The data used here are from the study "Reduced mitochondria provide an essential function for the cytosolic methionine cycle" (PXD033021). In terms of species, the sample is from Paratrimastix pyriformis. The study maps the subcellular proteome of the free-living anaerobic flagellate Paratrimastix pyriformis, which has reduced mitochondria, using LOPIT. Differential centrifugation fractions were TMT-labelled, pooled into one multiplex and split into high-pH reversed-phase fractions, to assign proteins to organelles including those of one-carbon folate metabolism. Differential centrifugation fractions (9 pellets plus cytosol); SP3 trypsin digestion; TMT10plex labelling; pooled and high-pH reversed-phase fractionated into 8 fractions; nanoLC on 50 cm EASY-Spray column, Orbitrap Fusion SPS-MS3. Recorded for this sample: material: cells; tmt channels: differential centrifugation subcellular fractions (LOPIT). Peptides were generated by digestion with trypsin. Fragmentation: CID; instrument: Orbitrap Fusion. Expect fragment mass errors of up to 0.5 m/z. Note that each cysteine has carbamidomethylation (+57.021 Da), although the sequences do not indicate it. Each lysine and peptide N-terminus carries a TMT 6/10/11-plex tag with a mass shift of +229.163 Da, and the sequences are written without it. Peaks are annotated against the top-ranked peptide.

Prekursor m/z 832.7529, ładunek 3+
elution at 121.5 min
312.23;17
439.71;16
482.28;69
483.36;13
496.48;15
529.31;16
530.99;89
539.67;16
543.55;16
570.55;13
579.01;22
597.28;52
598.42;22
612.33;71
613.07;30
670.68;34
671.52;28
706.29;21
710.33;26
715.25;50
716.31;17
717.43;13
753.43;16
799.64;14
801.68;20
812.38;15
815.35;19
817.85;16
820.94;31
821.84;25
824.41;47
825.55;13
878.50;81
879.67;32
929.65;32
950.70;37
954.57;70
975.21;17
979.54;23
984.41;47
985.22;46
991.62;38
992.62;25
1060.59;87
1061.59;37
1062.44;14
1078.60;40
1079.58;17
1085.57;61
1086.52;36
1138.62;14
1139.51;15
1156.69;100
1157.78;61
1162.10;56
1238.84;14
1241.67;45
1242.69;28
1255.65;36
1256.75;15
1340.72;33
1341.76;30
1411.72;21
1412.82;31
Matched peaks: 312.23 y2 +HR; 482.28 y4 +GL; 597.28 y5 +D; 824.41 y7 +NI; 1085.57 y9 +TC; 543.55 y9 2+; 1156.69 y10 +A; 579.01 y10 2+; 1255.65 y11 +V; 753.43 y13 2+ +SY; 529.31 b3 +LAD; 878.50 b6 +EGY; 439.71 b6 2+; 991.62 b7 +L; 496.48 b7 2+; 1078.60 b8 +S; 1241.67 b9 +Y; 1340.72 b10 +V; 1411.72 b11 +A; 706.29 b11 2+; 950.70 b15 2+; 1138.62 y10-H2O; 1139.51 y10-NH3; 1060.59 b8-H2O; 710.33 y6 or y12 2+; 984.41 y8 or y17 2+; 483.36 y4 iso1; 598.42 y5 iso1; 825.55 y7 iso1; 879.67 b6 iso1; 992.62 b7 iso1; 1061.59 b8-H2O iso1; 1079.58 b8 iso1; 1086.52 y9 iso1; 1157.78 y10 iso1; 1242.69 b9 iso1; 1256.75 y11 iso1; 1341.76 b10 iso1
Putative IDs:
#1 LADEGYLSYVATCNIDGLHR (confidence 99%)
PTMs: only the fixed ones
Molecular formula: C106[13C]4H171N28[15N]O35S
Monoisotopic mass: 2495.2318 Da
Explained intensity: 62%
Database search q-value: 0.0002
Protein match: Regulatory protein SIR2 homolog 7 (PAPYR_378, A0ABQ8UVK0)
Residues: 80-99
Organism: Paratrimastix pyriformis
Precursor neutral mass: 2495.237 Da
Order not fixed by the main ion series: L1-D3, E4-Y6, T12-C13, N14-I15, G17-L18, H19-R20